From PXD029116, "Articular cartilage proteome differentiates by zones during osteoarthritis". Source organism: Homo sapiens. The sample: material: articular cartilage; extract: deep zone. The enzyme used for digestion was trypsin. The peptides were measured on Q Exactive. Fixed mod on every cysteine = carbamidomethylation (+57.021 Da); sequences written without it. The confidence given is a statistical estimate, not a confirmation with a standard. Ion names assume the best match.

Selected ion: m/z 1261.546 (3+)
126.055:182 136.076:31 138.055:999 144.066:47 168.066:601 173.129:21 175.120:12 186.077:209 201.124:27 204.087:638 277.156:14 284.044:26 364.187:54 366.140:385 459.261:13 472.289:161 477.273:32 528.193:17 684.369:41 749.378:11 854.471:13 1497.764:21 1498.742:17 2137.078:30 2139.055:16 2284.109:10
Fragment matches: no ion series assigned
Proposed peptides: no confident match
Observed mass: 3781.616 Da